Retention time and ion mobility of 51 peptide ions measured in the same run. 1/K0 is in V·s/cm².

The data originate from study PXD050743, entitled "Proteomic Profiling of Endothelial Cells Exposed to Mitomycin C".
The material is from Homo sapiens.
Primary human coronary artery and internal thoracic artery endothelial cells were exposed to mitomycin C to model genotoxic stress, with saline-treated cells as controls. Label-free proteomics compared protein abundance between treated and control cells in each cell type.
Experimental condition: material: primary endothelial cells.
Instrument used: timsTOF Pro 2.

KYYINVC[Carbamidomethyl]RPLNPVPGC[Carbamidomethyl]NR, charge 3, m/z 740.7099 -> 1/K0 0.910, RT 26.1 min
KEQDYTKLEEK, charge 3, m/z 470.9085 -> 1/K0 0.762, RT 8.4 min
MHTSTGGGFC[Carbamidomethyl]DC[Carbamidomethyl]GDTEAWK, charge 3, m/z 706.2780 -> 1/K0 0.904, RT 18.4 min
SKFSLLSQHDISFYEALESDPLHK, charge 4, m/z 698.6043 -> 1/K0 0.963, RT 49.9 min
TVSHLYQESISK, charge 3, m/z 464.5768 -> 1/K0 0.758, RT 12.9 min
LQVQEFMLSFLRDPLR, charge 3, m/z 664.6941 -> 1/K0 0.936, RT 61.9 min
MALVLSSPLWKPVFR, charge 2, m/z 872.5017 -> 1/K0 1.196, RT 56.8 min
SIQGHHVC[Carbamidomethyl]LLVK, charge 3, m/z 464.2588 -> 1/K0 0.821, RT 15.3 min
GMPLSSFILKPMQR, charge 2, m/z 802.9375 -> 1/K0 1.131, RT 50.4 min
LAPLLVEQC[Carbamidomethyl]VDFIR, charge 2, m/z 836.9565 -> 1/K0 1.128, RT 55.2 min
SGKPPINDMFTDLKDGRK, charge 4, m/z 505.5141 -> 1/K0 0.799, RT 24.2 min
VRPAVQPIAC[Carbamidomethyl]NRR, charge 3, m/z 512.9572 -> 1/K0 0.861, RT 9.6 min
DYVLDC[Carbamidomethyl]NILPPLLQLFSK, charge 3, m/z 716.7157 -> 1/K0 0.897, RT 64.2 min
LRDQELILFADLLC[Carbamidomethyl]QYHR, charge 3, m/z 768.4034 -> 1/K0 1.030, RT 58.6 min
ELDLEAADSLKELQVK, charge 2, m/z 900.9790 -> 1/K0 1.195, RT 43.6 min
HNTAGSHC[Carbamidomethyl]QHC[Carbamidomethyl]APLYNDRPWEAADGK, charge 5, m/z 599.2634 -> 1/K0 0.909, RT 15.3 min
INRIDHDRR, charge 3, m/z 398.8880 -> 1/K0 0.708, RT 5.4 min
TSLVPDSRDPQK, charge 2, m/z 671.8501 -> 1/K0 0.975, RT 11.1 min
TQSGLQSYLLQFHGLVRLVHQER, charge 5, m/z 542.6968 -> 1/K0 0.819, RT 52.7 min
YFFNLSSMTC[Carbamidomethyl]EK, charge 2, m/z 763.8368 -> 1/K0 1.051, RT 46.3 min
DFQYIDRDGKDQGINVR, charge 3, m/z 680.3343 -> 1/K0 0.910, RT 21.9 min
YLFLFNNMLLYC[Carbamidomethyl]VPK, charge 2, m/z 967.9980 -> 1/K0 1.178, RT 62.6 min
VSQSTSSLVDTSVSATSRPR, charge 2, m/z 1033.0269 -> 1/K0 1.324, RT 18.5 min
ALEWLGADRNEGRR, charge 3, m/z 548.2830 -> 1/K0 0.810, RT 19.1 min
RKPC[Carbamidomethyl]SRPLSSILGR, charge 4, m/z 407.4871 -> 1/K0 0.780, RT 15.0 min
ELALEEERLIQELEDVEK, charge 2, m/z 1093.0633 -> 1/K0 1.302, RT 56.4 min
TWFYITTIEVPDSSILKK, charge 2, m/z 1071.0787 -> 1/K0 1.292, RT 57.0 min
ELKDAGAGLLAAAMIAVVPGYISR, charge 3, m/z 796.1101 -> 1/K0 1.152, RT 62.1 min
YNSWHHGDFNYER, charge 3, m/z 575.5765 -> 1/K0 0.833, RT 13.4 min
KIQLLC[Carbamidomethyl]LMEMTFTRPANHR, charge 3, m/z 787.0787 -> 1/K0 1.011, RT 53.5 min
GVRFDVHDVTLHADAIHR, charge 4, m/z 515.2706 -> 1/K0 0.794, RT 27.3 min
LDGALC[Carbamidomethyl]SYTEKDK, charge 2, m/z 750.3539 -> 1/K0 1.075, RT 14.3 min
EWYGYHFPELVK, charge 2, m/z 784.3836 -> 1/K0 1.067, RT 43.9 min
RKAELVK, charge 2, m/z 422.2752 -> 1/K0 0.776, RT 5.1 min
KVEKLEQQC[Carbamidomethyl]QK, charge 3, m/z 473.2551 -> 1/K0 0.812, RT 5.9 min
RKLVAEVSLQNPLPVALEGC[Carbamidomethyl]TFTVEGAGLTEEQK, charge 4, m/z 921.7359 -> 1/K0 1.177, RT 54.0 min
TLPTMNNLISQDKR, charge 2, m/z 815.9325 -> 1/K0 1.096, RT 29.2 min
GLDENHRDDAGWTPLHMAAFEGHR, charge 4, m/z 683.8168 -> 1/K0 0.940, RT 31.3 min
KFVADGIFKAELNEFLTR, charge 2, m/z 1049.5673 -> 1/K0 1.263, RT 54.5 min
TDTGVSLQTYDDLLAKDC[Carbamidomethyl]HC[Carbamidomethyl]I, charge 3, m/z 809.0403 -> 1/K0 1.003, RT 44.7 min
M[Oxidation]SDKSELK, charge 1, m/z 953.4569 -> 1/K0 1.194, RT 13.6 min
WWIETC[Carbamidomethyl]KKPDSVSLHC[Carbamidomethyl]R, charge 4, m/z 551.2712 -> 1/K0 0.841, RT 24.8 min
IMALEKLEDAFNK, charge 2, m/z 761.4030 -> 1/K0 1.065, RT 46.2 min
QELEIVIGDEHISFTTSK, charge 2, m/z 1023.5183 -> 1/K0 1.239, RT 50.5 min
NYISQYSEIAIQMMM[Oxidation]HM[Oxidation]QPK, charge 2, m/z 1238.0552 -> 1/K0 1.465, RT 51.1 min
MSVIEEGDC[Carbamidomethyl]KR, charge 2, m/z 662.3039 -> 1/K0 0.966, RT 10.8 min
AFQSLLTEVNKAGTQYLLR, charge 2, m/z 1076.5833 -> 1/K0 1.309, RT 53.5 min
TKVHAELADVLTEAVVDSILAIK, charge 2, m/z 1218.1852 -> 1/K0 1.354, RT 63.6 min
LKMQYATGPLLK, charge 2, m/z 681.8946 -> 1/K0 0.990, RT 28.3 min
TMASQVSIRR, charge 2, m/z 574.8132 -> 1/K0 0.933, RT 10.8 min
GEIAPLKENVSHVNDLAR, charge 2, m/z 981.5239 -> 1/K0 1.263, RT 33.6 min